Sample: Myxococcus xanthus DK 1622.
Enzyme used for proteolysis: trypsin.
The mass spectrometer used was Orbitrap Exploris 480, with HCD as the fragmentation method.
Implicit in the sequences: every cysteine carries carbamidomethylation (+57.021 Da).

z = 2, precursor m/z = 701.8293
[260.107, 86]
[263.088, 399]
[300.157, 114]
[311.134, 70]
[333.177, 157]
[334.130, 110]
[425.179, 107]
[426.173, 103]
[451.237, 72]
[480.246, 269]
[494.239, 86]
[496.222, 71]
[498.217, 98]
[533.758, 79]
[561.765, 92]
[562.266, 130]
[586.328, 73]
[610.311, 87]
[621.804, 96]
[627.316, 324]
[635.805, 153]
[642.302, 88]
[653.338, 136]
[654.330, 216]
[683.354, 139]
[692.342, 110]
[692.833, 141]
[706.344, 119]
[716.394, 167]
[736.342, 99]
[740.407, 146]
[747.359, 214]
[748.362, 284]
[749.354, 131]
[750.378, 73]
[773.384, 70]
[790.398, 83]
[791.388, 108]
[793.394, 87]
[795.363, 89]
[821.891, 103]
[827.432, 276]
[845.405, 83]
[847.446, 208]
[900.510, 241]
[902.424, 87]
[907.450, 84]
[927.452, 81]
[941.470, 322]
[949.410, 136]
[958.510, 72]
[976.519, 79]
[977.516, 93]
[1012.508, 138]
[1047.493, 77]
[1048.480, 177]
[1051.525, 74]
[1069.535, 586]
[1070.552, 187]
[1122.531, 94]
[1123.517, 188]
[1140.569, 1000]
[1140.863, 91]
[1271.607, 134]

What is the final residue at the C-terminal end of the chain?
Lysine (K).

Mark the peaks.
* 260.107 = internal MAG
* 263.088 = b2
* 333.177 = y3
* 334.130 = b3
* 480.246 = y4
* 627.316 = y5
* 692.833 = precursor-H2O++
* 740.407 = y6
* 827.432 = y7
* 941.470 = y8
* 1012.508 = y9
* 1051.525 = y10-H2O
* 1069.535 = y10
* 1140.569 = y11
* 1271.607 = y12

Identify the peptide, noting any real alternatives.
1) MMAGANSLFFGEK (99%)

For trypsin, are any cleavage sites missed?
Zero missed sites.